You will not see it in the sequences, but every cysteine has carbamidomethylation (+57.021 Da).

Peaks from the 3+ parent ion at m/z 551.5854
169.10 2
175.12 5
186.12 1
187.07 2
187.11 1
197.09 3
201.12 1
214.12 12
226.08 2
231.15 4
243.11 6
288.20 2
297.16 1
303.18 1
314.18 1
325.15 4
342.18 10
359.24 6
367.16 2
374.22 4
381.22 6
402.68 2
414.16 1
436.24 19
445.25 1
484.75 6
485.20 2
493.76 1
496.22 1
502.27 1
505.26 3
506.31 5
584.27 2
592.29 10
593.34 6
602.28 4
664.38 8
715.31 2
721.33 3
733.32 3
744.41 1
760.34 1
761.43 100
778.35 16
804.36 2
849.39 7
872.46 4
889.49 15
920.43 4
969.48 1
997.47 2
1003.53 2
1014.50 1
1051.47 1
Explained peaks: 169.10 [b(2)-H2O+], 175.12 [y(1)+], 187.11 [b(2)+], 303.18 [y(2)+], 374.22 [y(3)+], 505.26 [y(4)+], 584.27 [b(7)-H2O+], 592.29 [y(5)+], 602.28 [b(7)+], 715.31 [b(8)-H2O+], 721.33 [y(6)+], 733.32 [b(8)+], 760.34 [y(7)-H2O+], 778.35 [y(7)+], 804.36 [b(9)+], 849.39 [y(8)+], 920.43 [y(9)+], 1051.47 [y(10)+]
Putative peptide: VSESGAAMAAGESMAQR - almost certain
Precursor error: +3.0 ppm | Cleavages seen: 11 of 16 | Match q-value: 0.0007 | Termini: one end was not made by the enzyme | Residues the ladder does not order: V1-S2, E3-A7

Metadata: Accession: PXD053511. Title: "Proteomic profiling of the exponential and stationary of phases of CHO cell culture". The sample was taken from Cricetulus griseus. Recorded for this sample: strain: CHO-K1GS (non-antibody producing); material: cell pellet; medium: CD FortiCHO with 4 mM L-glutamine; treatment: cycloheximide before harvest; dose: 100 µg/ml for 5 min; time: 96 h (exponential phase). Protease used: trypsin. Acquisition: HCD on Orbitrap Eclipse.